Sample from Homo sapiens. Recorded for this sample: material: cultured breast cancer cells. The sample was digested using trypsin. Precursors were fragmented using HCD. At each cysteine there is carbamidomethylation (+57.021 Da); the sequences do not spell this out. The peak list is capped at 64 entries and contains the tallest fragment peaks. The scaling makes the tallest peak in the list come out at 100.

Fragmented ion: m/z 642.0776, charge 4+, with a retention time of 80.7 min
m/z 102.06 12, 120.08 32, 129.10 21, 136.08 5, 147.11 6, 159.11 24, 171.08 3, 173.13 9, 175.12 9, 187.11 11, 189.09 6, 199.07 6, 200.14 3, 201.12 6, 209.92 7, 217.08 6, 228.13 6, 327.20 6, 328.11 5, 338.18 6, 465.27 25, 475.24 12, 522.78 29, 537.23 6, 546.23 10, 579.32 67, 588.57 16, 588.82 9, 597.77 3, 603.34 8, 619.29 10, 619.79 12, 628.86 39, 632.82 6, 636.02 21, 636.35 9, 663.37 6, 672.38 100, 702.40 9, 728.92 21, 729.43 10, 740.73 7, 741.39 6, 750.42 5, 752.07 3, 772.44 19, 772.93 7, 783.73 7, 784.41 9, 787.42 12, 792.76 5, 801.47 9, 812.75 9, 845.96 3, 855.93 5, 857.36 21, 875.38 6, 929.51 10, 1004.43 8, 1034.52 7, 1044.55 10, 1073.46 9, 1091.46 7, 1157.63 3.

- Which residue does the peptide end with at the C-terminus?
  R (arginine).

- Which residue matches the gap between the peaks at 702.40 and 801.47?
  Spacing 99.07 -> valine (V), residue mass 99.07.

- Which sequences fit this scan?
  ESESQKGEFSLSVLDGAVVKHYR
How sure: 99%

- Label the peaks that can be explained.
  672.38 -> y(12)^2, 579.32 -> y(10)^2, 628.86 -> y(11)^2, 120.08 -> Imm-F, 522.78 -> y(9)^2, 465.27 -> y(8)^2, 159.11 -> internal-SV-CO, 728.92 -> y(13)^2, 857.36 -> b(8)-H2O, 772.44 -> y(14)^2, 475.24 -> y(3), 102.06 -> a(1), 187.11 -> internal-SV, 546.23 -> b(10)-H2O^2, 1044.55 -> y(9), 812.75 -> y(22)^3, 175.12 -> y(1), 173.13 -> internal-SL-CO, 702.40 -> y(5), 801.47 -> y(6), 603.34 -> y(4), 1004.43 -> b(9)-H2O, 740.73 -> y(20)^3, 1091.46 -> b(10)-H2O, 783.73 -> y(21)^3, 217.08 -> b(2), 875.38 -> b(8), 189.09 -> a(2), 228.13 -> internal-GAV, 201.12 -> internal-SL, 663.37 -> y(12)-H2O^2, 199.07 -> b(2)-H2O, 327.20 -> internal-GAVV, 338.18 -> y(2), 136.08 -> Imm-Y, 328.11 -> b(3)-H2O, 1157.63 -> y(10), 845.96 -> y(15)^2

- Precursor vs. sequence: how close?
  The theoretical m/z is 642.0790, which gives an error of -2.3 ppm.

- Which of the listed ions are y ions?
  y1, y2, y3, y4, y5, y6, y8, y9, y10, y11, y12, y13, y14, y15, y20, y21 and y22.